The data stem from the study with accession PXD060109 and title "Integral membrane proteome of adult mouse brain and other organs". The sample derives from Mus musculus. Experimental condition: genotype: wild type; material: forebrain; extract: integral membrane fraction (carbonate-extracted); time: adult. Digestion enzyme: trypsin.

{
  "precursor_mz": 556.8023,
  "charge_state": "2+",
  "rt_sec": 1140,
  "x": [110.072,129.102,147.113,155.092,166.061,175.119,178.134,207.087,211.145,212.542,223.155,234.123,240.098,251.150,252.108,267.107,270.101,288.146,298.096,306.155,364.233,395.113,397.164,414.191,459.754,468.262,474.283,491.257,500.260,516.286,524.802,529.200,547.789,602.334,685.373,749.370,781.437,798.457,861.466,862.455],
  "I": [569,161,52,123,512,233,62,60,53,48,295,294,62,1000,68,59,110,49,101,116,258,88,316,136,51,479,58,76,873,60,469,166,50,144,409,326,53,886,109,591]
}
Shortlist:
  IHLM(ox)QNGKR	99%
Molecular formula: C46H81N17O13S; Calculated mass: 1111.5920 Da; Precursor mass error: -1.8 ppm; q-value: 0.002; Residues whose order the peaks leave open: Q5-K8
Labelled peaks: 110.072 (immonium H) | 175.119 (y1) | 223.155 (a2) | 251.150 (b2) | 364.233 (b3) | 468.262 (y8-CH4SO²⁺) | 500.260 (y8²⁺) | 524.802 (parent-CH4SO²⁺) | 602.334 (y5) | 685.373 (y6-CH4SO) | 749.370 (y6) | 798.457 (y7-CH4SO) | 862.455 (y7)